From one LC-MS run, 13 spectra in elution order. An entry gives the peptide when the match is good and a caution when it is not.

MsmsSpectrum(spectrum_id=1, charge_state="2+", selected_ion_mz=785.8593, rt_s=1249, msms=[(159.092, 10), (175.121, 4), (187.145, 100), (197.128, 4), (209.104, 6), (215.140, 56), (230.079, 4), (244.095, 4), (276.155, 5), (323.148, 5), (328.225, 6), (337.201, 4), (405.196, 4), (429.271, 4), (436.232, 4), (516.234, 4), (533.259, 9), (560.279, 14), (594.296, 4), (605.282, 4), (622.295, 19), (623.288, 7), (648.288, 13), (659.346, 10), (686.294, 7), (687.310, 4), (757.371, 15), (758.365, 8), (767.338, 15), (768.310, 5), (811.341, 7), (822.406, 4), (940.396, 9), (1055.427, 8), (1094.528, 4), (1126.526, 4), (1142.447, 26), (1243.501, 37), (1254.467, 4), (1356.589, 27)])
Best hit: TIITSDEYDQEEK (confidence 99%)
Mass error: -0.4 ppm
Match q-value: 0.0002
Precursor neutral mass: 1569.704 Da
What each peak is:
187.145: a2
197.128: b2-H2O
215.140: b2
244.095: internal DQ
276.155: y2
328.225: b3
405.196: y3
429.271: b4
516.234: y4-NH3
533.259: y4
648.288: y5
811.341: y6
940.396: y7
1055.427: y8
1142.447: y9
1243.501: y10
1356.589: y11

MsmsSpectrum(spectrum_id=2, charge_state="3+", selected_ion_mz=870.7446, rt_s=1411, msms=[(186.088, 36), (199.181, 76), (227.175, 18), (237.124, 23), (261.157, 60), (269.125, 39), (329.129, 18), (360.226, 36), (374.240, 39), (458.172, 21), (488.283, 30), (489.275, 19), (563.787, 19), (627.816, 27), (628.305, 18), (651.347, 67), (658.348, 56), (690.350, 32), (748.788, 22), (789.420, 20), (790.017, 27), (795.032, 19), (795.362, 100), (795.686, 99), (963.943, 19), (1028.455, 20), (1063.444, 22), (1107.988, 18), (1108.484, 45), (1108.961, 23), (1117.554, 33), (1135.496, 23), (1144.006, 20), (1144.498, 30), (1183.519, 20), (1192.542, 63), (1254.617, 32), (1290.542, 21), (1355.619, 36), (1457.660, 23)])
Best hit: ILPAC(+57.02)EENDNSIHDNVVNSN(+0.98)NIK (confidence 60%) or ILPAC(+57.02)EENDNSIHDNVVN(+0.98)SNNIK (confidence 35%)
The site of the modification is ambiguous.
Precursor neutral mass: 2609.212 Da
What each peak is (first sequence):
199.181: a2
227.175: b2
329.129: internal PAC(+57.02)
374.240: y3
458.172: internal PAC(+57.02)E
489.275: y4
627.816: y11²⁺
690.350: y6
789.420: y7
795.362: b7-H2O
963.943: y17²⁺
1028.455: y18²⁺
1108.484: y19²⁺
1117.554: y10
1135.496: y20-NH3²⁺
1144.006: y20²⁺
1144.498: y20²⁺+i
1183.519: y21-H2O²⁺
1192.542: y21²⁺
1254.617: y11

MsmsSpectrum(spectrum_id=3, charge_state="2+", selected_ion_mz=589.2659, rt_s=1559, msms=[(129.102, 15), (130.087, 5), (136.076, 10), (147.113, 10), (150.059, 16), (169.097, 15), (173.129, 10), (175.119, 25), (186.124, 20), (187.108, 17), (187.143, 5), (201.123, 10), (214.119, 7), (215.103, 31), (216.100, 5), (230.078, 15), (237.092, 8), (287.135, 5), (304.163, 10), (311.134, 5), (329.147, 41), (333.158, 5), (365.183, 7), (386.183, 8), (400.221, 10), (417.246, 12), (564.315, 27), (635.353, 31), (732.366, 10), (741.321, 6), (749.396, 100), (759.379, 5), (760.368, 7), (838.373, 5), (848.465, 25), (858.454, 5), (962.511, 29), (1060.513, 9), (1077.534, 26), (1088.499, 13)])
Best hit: TFHPEEISSM (confidence 80%)
Precursor neutral mass: 1176.517 Da
What each peak is:
150.059: y1
237.092: y2
386.183: b3
741.321: b6

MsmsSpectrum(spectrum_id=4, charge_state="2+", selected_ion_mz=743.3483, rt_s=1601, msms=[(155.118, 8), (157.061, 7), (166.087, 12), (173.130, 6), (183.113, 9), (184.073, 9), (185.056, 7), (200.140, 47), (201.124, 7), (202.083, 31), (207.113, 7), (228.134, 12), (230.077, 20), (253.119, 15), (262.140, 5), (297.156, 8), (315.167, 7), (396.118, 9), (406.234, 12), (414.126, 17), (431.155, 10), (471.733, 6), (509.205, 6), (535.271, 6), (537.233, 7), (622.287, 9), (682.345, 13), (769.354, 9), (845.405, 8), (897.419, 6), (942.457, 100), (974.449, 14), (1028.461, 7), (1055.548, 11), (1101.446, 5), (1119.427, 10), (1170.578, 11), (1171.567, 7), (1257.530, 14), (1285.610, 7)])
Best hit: SNNN(+0.98)IPYFETSAK (confidence 90%) or SNN(+0.98)NIPYFETSAK (confidence 10%)
The site of the modification is ambiguous.
Mass error: +2.5 ppm
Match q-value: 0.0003
Precursor neutral mass: 1484.682 Da
What each peak is (first sequence):
184.073: b2-H2O
185.056: b2-NH3
200.140: y2-H2O
201.124: y2-NH3
202.083: b2
230.077: internal NN(+0.98)
406.234: y4
414.126: b4-NH3
431.155: b4
471.733: y8²⁺
535.271: y5
537.233: internal PYFE
682.345: y6
845.405: y7
942.457: y8
1055.548: y9
1170.578: y10

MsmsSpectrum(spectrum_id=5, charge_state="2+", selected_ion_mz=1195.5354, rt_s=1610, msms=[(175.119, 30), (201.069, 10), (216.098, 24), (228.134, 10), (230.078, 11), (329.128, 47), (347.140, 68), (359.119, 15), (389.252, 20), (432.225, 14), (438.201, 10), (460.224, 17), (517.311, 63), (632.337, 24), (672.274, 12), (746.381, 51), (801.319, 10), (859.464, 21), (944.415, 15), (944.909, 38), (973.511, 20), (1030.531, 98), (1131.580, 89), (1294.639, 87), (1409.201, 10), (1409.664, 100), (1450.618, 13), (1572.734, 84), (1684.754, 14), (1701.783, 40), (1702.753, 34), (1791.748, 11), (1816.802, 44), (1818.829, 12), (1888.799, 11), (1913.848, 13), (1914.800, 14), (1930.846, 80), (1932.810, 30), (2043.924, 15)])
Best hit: MSQINDEYDYTGNINDQTIR (confidence 99%)
Mass error: +2.9 ppm
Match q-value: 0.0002
Precursor neutral mass: 2389.056 Da
What each peak is:
175.119: y1
201.069: b2-H2O
216.098: internal SQ
228.134: internal IN
230.078: internal ND
329.128: b3-H2O
347.140: b3
359.119: internal NDE
389.252: y3
432.225: a4
460.224: b4
517.311: y4
632.337: y5
672.274: b6-NH3
746.381: y6
859.464: y7
973.511: y8
1030.531: y9
1131.580: y10
1294.639: y11
1409.664: y12
1572.734: y13
1684.754: y14-NH3
1701.783: y14
1816.802: y15
1930.846: y16
2043.924: y17

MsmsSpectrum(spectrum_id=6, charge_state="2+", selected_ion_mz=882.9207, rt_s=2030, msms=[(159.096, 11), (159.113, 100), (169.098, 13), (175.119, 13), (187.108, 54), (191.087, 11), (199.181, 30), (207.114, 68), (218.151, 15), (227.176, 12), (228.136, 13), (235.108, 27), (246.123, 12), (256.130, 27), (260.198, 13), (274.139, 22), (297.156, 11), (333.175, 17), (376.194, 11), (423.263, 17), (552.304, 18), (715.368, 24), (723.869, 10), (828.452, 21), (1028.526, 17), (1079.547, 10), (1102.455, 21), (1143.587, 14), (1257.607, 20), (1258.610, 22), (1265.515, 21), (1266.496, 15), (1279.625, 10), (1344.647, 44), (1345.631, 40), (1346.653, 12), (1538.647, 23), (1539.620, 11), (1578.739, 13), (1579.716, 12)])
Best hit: SVSFSNN(+0.98)AELYEYIK (confidence 60%) or SVSFSN(+0.98)NAELYEYIK (confidence 40%)
The site of the modification is ambiguous.
Precursor neutral mass: 1763.827 Da
What each peak is (first sequence):
159.113: a2
169.098: b2-H2O
187.108: b2
207.114: internal SF-CO
235.108: internal SF
256.130: b3-H2O
260.198: y2
274.139: b3
423.263: y3
552.304: y4
715.368: y5
828.452: y6
1028.526: y8
1257.607: y10
1258.610: y10+i
1344.647: y11
1578.739: y13

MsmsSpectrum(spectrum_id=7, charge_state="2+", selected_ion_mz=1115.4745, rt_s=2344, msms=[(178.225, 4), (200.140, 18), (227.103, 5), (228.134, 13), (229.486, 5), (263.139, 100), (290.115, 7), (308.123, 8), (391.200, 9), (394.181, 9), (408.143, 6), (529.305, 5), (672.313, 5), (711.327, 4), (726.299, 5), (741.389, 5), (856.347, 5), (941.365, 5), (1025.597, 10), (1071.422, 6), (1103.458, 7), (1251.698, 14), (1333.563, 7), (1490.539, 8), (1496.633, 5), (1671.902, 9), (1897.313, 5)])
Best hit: NLYEDVYSEEKGDMYMPF (confidence 90%)
Mass error: +2.8 ppm
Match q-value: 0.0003
Precursor neutral mass: 2228.934 Da
What each peak is:
200.140: a2
228.134: b2
263.139: y2
391.200: b3
394.181: y3
408.143: internal YED
1333.563: y11
1496.633: y12

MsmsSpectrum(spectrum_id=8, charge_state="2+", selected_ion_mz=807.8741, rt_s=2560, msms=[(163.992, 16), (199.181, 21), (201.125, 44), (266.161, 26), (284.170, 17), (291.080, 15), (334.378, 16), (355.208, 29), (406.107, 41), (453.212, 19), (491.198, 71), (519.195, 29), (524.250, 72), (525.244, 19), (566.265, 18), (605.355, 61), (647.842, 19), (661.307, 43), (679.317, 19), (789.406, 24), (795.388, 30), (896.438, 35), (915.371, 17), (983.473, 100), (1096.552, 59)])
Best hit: C(+39.99)FDILSTENEYIK (confidence 75%)
Precursor neutral mass: 1613.734 Da
What each peak is:
291.080: b2
406.107: b3
491.198: a4
519.195: b4
795.388: y6
896.438: y7
983.473: y8
1096.552: y9

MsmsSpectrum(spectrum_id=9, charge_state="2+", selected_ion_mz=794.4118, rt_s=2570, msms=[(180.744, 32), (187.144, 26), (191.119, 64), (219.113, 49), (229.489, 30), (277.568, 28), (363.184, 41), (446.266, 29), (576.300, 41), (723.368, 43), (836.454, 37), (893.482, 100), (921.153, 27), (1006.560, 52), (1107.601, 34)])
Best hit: AFFDTLGIFNVSEK (confidence 99%)
Mass error: +6.9 ppm
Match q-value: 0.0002
Precursor neutral mass: 1586.809 Da
What each peak is:
191.119: a2
219.113: b2
363.184: y3
576.300: y5
723.368: y6
836.454: y7
893.482: y8
1006.560: y9
1107.601: y10

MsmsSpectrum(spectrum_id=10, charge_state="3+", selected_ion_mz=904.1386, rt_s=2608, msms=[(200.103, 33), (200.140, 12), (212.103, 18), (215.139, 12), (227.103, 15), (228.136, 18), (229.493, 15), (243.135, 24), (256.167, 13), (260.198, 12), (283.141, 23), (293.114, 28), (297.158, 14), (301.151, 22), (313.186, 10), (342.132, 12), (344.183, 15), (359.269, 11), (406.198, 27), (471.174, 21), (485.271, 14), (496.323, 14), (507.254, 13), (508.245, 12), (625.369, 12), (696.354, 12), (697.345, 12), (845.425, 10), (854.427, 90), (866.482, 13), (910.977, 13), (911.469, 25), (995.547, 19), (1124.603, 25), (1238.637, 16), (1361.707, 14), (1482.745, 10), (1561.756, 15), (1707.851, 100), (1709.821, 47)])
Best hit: AIAQTIEYLPEDEIEEQLEHVIK (confidence 90%)
Mass error: +7.0 ppm
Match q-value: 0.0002
Precursor neutral mass: 2709.394 Da
What each peak is:
200.103: internal AQ
215.139: internal TI
227.103: internal PE
243.135: internal IE
256.167: b3
260.198: y2
283.141: internal AQT-H2O
293.114: internal EY
301.151: internal AQT
313.186: y5²⁺
342.132: internal PED
344.183: internal TIE
359.269: y3
406.198: internal IEY
471.174: internal PEDE
485.271: b5
496.323: y4
625.369: y5
845.425: y14-H2O²⁺
854.427: y14²⁺
910.977: y15²⁺
995.547: y8
1124.603: y9
1707.851: y14

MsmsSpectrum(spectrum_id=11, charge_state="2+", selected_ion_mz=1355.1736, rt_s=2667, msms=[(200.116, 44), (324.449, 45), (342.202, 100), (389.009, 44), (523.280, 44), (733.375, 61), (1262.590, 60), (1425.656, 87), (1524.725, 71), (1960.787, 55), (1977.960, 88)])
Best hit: no reliable match
Precursor neutral mass: 2708.333 Da

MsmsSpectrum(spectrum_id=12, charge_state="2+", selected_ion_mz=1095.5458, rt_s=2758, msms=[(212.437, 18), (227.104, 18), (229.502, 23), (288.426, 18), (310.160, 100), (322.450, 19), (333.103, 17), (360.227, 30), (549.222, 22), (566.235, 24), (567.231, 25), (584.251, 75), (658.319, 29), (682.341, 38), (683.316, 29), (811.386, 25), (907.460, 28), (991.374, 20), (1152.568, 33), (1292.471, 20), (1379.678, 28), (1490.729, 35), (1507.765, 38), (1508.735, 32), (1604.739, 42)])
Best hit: NDK(+226.08)VQNLEDIISDVSFK (confidence 35%)
Precursor neutral mass: 2189.077 Da
What each peak is:
566.235: b3-H2O
567.231: b3-NH3
584.251: b3
682.341: y6
683.316: b4
811.386: b5
1152.568: y10
1379.678: y12
1490.729: b11-H2O
1507.765: y13
1508.735: b11

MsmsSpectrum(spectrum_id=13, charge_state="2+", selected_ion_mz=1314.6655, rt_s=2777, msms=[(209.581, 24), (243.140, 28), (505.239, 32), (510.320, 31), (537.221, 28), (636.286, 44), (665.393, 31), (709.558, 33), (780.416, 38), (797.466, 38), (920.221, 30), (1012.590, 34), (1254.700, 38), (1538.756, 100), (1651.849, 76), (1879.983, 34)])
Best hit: MYQNVLDIINN(+0.98)LTESVDILYEK (confidence 50%) or MYQNVLDIIN(+0.98)NLTESVDILYEK (confidence 35%)
The site of the modification is ambiguous.
Precursor neutral mass: 2627.316 Da
What each peak is (first sequence):
537.221: b4
636.286: b5
665.393: y5
780.416: y6
1538.756: y13
1651.849: y14
1879.983: y16

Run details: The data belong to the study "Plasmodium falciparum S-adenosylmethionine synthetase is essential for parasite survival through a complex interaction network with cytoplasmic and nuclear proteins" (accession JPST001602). Conditions of this sample: organism: Plasmodium falciparum; strain: NF54; extract: streptavidin pull-down of biotinylated proteins; method: nanoLC-MS/MS Orbitrap Exploris 480 DDA positive mode. Proteolytic enzyme: trypsin. MS2 fragmentation method: HCD.